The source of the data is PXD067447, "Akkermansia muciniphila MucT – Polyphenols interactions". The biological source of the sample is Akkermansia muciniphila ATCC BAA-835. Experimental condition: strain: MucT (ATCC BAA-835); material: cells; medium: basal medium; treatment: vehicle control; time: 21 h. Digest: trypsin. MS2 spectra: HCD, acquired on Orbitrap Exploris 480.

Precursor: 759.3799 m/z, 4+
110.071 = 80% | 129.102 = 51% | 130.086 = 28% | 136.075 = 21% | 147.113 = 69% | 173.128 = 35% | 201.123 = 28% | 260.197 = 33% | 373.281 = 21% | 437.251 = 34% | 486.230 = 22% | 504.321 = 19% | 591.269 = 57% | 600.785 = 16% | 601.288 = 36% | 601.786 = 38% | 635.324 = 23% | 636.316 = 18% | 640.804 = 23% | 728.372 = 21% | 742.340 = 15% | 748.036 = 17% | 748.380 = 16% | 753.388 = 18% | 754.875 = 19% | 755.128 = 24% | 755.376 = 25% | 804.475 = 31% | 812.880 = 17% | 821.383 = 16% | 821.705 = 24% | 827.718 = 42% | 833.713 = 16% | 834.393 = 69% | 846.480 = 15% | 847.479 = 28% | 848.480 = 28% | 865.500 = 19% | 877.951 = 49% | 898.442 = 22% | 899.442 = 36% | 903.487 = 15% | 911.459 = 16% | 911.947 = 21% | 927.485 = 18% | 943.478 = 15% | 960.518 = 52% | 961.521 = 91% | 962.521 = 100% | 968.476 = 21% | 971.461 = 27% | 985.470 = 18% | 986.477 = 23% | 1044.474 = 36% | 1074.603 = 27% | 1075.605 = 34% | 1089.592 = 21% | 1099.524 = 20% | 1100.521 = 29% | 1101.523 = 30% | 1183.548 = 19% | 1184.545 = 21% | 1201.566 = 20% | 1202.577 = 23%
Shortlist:
1. TWNREDLEHVTLEQALKHPTWSMGR, 0.90
Error: +0.8 ppm | Explained intensity: 26% | Cleavages seen: 7 of 24 | Protein match: 1-deoxy-D-xylulose 5-phosphate reductoisomerase (dxr, B2UMJ9) | Protein positions: 182-206 | Stretches of unproven order: T1-E8, T11-A15, P19-R25
Annotated peaks: 110.071 -> imm(H), 834.393 -> y7+, 591.269 -> b9++, 877.951 -> y15++, 1044.474 -> b8+, 971.461 -> y8+, 755.376 -> parent-NH3++++ isotope, 755.128 -> parent-NH3++++, 640.804 -> b10++, 486.230 -> y8++, 911.947 -> b15++, 968.476 -> b16++, 754.875 -> parent-H2O++++, 927.485 -> y16++